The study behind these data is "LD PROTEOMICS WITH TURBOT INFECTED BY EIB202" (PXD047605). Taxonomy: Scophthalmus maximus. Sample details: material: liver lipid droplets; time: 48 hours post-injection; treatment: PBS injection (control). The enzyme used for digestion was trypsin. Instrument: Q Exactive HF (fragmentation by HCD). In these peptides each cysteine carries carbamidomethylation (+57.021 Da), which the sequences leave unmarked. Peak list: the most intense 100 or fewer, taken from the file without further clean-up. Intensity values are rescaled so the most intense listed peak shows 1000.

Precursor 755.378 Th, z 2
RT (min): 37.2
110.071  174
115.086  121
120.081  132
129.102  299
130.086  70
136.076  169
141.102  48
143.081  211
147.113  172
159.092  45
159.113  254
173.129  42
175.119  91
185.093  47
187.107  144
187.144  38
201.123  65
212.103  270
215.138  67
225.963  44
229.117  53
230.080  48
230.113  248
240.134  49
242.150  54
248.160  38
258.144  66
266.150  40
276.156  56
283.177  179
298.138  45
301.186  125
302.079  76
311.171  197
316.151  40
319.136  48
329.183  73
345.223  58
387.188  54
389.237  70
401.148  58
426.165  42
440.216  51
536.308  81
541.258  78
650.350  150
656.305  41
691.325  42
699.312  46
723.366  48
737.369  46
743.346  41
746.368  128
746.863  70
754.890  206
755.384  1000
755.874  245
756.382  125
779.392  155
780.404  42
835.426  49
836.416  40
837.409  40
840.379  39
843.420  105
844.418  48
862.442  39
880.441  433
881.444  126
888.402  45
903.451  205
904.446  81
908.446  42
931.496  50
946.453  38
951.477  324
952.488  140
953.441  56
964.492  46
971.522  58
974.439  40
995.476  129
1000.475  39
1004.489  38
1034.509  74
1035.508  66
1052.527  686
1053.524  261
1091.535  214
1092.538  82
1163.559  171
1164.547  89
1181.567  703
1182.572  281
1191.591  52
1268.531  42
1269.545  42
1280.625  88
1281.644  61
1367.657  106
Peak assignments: 147.113: y1 +K | 276.156: y2 +E | 389.237: y3 +L | 536.308: y4 +F | 650.350: y5 +N | 779.392: y6 +E | 880.441: y7 +T | 951.477: y8 +A | 1052.527: y9 +T | 1181.567: y10 +E | 1280.625: y11 +V | 1367.657: y12 +S | 143.081: b2 +AA | 230.113: b3 +S | 329.183: b4 +V | 974.439: b10 | 129.102: y1-H2O | 130.086: y1-NH3 | 258.144: y2-H2O | 1034.509: y9-H2O | 1163.559: y10-H2O | 1164.547: y10-NH3 | 212.103: b3-H2O | 311.171: b4-H2O | 440.216: b5-H2O | 541.258: b6-H2O | 115.086: a2 | 301.186: a4 | 946.453: a10 | 746.368: parent-H2O++ | 159.113: int. SV-CO | 187.107: int. SV | 201.123: int. VE-CO | 229.117: int. VE | 298.138: int. SVE-H2O | 316.151: int. SVE | 387.188: int. ASVE | 120.081: immonium F | 746.863: parent-H2O++ M+1 | 881.444: y7 M+1 | 952.488: y8 M+1 | 1035.508: y9-H2O M+1 | 1053.524: y9 M+1 | 1182.572: y10 M+1
Peptide: AASVETATENFLEK
Confidence: very high
Mods: none; Elemental formula: C65H104N16O25; Calculated monoisotopic mass: 1508.7359 Da; Bond coverage: 12 of 13; Observed mass: 1508.741 Da; Order not shown by the fragments: none